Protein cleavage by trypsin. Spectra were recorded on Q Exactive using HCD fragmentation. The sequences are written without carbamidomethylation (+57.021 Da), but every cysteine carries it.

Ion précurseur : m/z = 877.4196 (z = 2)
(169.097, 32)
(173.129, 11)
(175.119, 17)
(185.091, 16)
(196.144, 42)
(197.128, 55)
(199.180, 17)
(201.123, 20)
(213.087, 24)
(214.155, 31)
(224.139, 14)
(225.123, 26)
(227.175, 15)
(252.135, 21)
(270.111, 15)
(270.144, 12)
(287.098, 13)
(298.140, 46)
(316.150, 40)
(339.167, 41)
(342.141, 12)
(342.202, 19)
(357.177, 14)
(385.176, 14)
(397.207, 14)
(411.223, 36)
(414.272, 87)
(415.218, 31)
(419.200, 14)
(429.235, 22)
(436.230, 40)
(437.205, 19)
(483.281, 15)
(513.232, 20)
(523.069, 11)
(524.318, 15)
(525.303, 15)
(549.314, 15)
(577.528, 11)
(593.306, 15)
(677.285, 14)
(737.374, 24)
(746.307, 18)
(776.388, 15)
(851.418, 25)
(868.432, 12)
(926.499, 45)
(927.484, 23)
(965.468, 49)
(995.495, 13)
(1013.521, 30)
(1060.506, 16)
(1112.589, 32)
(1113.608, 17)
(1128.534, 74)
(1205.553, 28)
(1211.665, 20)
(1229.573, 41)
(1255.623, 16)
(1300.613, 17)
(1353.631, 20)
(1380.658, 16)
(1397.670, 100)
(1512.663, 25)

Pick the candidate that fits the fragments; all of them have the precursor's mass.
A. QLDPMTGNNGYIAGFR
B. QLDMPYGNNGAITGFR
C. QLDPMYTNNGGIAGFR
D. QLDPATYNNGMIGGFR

Option D.

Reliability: 0.99
Peak assignments: 175.12 = y1, 214.16 = a2, 224.14 = b2-H2O, 225.12 = b2-NH3, 252.14 = int(PAT-H2O), 270.14 = int(PAT), 339.17 = b3-H2O, 357.18 = b3, 397.21 = int(LDPA), 419.20 = y4-NH3, 436.23 = y4, 437.21 = b4-NH3, 549.31 = y5, 737.37 = y7, 851.42 = y8, 965.47 = y9, 1128.53 = y10, 1229.57 = y11, 1300.61 = y12, 1397.67 = y13